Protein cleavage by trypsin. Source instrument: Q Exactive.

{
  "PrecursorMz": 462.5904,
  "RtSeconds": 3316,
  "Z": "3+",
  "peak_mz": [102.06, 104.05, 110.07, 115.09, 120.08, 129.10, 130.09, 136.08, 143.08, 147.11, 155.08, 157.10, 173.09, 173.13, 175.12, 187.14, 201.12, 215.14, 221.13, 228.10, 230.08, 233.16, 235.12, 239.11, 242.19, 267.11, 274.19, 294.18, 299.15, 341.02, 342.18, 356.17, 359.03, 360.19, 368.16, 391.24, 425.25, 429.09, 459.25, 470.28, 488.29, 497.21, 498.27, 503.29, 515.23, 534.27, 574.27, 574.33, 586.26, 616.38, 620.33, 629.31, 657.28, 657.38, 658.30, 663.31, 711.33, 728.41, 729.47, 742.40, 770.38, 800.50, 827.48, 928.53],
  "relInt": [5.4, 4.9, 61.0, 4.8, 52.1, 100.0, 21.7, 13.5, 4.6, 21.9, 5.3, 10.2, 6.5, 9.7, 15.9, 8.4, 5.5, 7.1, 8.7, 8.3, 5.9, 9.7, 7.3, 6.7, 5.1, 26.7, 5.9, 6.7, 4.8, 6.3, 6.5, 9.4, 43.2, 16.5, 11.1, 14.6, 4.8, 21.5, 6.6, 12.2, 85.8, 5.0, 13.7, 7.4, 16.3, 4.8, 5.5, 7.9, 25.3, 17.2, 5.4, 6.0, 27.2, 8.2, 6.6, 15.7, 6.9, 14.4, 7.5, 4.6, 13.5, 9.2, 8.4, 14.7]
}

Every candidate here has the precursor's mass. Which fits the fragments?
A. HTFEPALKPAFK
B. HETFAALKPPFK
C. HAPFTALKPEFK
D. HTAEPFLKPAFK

HETFAALKPPFK, option B. Matches (b and y ions) = 6 for A, 14 for B, 3 for C and 5 for D.

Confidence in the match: firm
Annotated peaks: y1 at 147.11, y2 at 294.18, y3 at 391.24, y4 at 488.29, y5 at 616.38, y6 at 729.47, y7 at 800.50, b2 at 267.11, b3 at 368.16, b4 at 515.23, b5 at 586.26, b7 at 770.38, b9(2+) at 498.27, b11(2+) at 620.33, y1-18 at 129.10, y1-17 at 130.09, y4-18 at 470.28, b4-18 at 497.21, a2 at 239.11, int(AA-28) at 115.09, int(AA) at 143.08, int(LK) at 242.19, int(PPF) at 342.18, E immonium at 102.06, H immonium at 110.07, F immonium at 120.08